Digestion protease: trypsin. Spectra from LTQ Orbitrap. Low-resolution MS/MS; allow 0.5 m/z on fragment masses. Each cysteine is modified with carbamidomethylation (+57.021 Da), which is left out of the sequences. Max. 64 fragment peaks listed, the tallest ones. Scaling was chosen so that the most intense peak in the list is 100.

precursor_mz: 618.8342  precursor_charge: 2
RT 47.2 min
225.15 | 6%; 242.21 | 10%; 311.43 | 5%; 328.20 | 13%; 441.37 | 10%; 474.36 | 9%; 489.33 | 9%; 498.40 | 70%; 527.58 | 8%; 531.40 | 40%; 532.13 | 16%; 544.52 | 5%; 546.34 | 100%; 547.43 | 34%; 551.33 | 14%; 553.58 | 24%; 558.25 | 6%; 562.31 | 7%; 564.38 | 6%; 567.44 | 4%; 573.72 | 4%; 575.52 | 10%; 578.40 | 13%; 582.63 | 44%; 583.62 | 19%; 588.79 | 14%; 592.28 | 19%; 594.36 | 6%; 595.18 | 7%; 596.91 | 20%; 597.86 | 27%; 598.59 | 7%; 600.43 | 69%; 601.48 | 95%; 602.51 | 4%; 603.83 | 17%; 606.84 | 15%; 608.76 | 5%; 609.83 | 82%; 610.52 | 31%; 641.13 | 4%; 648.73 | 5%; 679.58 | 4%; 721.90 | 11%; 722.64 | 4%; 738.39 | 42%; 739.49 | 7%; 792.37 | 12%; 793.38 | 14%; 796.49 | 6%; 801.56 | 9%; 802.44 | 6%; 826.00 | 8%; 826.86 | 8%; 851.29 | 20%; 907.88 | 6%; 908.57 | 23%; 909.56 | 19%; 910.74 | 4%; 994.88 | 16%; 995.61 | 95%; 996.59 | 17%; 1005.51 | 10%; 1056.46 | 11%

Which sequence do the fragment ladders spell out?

The precursor ion (m/z 618.8342, charge 2+) has a neutral mass of 1235.654 Da.

Stepping through the y ions from the C-terminus, beginning from water plus a proton (19.018):
y? 328.20: +309.18 = a gap, not read here
y? 441.37: +113.17 = L/I
y? 578.40: +137.03 = H
y? 738.39: +159.99 = C(+57.02)
y? 908.57: +170.18 = possibly A + V, or G + L/I (order not shown)
y? 995.61: +87.04 = S
MH+ - last y ion: 241.05 = possibly K/Q + L/I (order not shown)

b ions: N-terminus first, starting mass one proton (1.007):
b2 242.21: +241.20 = possibly K/Q + L/I (order not shown)
b? 796.49: +554.28 = a gap, not read here
b? 909.56: +113.07 = L/I
b? 1056.46: +146.90 = F
How far from the last b ion to MH+ minus water? 162.19 = a gap, not read here

Combined: {241.20}S{170.18}CHLF{162.19}. These steps give only the mass of each gap. L stands for leucine or isoleucine, which have the same mass.

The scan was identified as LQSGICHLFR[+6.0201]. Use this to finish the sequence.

241.20: LQ, 241.143 by calculation
170.18: GI, 170.106 by calculation
162.19: R[+6.0201], 162.121 by calculation
Calculated mass 1235.654 Da; observed 1235.654 Da.

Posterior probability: 99%
Ion assignments: b2-NH3 (225.15), b2 (242.21), y2 (328.20), y3 (441.37), y8-H2O^2+ (489.33), y8^2+ (498.40), y9^2+ (562.31), y4 (578.40), p-H2O^2+ (609.83), y5 (738.39), y5 M+1 (739.49), b7 (796.49), y7 (908.57), b8 (909.56), b8 M+1 (910.74), y8 (995.61), y8 M+1 (996.59), b9 (1056.46)